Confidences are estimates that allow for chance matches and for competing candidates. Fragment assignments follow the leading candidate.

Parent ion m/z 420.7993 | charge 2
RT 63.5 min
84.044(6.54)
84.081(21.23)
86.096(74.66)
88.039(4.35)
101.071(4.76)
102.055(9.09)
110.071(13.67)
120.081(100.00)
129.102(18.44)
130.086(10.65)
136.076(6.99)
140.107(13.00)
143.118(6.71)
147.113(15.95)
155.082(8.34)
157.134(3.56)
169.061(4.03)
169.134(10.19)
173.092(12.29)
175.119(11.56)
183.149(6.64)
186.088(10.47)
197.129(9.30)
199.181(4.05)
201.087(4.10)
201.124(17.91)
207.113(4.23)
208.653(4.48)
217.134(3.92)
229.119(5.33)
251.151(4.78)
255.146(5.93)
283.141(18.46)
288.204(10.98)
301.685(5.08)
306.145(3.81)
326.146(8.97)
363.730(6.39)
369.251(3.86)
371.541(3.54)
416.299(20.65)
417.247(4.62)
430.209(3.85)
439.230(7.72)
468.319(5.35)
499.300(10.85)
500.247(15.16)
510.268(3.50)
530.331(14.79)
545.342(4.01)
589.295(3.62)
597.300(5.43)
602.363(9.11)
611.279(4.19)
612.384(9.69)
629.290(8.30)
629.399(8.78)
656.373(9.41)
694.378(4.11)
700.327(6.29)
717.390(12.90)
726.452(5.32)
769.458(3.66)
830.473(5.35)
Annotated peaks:
  84.08 imm(K-NH3)
  86.10 imm(L/I)
  129.10 y1-H2O
  130.09 y1-NH3
  147.11 y1
  157.13 a2
  369.25 b3
  468.32 b4
What it could be:
1. ALK[Propionyl]VILK	0.25

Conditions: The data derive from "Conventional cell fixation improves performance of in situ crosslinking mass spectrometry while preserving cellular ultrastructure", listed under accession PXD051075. Species listed for the study: Escherichia coli and Homo sapiens. Sample details: strain: A549; material: cells; treatment: no fixation; dose: 1 mM labeling reagent; time: 30 min labeling; medium: Ham's F-12K with 10% FBS. Digestion of the proteins employed trypsin. Mass spectrometer Orbitrap Eclipse, fragmentation HCD.